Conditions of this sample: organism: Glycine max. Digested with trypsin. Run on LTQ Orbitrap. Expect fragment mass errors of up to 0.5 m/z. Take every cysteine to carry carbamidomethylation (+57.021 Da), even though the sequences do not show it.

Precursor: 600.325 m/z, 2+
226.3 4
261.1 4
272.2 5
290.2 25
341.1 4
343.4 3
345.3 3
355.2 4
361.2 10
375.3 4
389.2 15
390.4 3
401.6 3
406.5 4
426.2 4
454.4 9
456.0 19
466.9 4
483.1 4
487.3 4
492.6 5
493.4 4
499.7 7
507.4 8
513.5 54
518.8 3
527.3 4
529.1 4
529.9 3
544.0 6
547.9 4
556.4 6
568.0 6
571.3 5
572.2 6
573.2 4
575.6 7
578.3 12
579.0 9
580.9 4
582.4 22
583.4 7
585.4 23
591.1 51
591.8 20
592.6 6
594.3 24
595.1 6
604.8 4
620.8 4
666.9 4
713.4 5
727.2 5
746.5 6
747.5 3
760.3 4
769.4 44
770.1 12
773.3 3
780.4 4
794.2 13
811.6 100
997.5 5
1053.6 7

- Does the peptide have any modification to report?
  No modifications to list.

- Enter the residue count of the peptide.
  Residues: 11.

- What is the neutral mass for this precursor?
  1198.635 Da [(m/z − 1.00728) × 2].

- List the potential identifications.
  SSDVPFIVAHK
ID confidence: very strong, 99%

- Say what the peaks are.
  272.2 -> b3-18 | 290.2 -> b3 | 361.2 -> a4 | 389.2 -> b4 | 390.4 -> b4 13C | 454.4 -> y4 | 456.0 -> y8^2 | 513.5 -> y9^2 | 591.1 -> p-18^2 | 746.5 -> b7 | 747.5 -> b7 13C | 811.6 -> y7 | 1053.6 -> b10

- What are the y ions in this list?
  y4, y7, y8 and y9.